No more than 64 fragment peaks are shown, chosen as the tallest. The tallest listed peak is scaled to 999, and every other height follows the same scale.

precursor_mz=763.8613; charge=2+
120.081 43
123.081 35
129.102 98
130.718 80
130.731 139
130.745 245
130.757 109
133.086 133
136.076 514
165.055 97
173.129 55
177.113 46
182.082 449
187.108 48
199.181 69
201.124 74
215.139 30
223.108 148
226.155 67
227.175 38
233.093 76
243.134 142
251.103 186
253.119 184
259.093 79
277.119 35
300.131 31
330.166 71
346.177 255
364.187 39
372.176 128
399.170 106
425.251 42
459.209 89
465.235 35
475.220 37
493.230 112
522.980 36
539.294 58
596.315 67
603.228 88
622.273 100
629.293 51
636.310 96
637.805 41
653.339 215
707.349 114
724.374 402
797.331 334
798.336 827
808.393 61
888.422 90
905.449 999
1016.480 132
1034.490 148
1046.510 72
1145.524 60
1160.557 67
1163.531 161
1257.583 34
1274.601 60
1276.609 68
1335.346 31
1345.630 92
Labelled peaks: 905.45 y9 | 136.08 immonium Y | 182.08 y1 | 346.18 b3-H2O | 251.10 b2 | 253.12 y2 | 1163.53 y11 | 223.11 a2 | 1034.49 y10 | 243.13 internal LE | 1016.48 y10-H2O | 372.18 internal LEE | 493.23 b4 | 622.27 b5 | 1345.63 b13 | 888.42 y9-NH3 | 459.21 internal SLEE | 259.09 internal EE | 233.09 b2-H2O | 201.12 internal SL | 1046.51 b9 | 330.17 internal SLE | 1276.61 y12 | 596.32 internal PKQANG | 226.16 internal PK | 1160.56 b10 | 808.39 y8 | 1145.52 y11-H2O | 1274.60 b12 | 539.29 internal PKQAN | 173.13 internal SL-CO | 629.29 b12-NH3++ | 425.25 internal PKQA | 637.81 b12++ | 364.19 b3 | 475.22 b4-H2O | 465.24 a4 | 1257.58 b12-NH3 | 300.13 internal ANGG | 215.14 internal LE-CO
Interpretation: YSLEEPKQANGGAY, very high, 99%
Modifications: none; Molecular formula: C67H99N17O24; Monoisotopic mass: 1525.7049 Da; Bond coverage: 9 of 13; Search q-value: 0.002; Protein's organism: Homo sapiens; Neutral mass: 1525.708 Da

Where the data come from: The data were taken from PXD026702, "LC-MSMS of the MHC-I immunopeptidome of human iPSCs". The specimen is from Homo sapiens. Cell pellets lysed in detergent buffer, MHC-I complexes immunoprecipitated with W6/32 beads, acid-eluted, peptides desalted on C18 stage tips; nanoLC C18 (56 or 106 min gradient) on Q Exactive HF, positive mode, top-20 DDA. Keep in mind that nobody digested this sample with a protease before measuring it. MS/MS acquired on Q Exactive HF.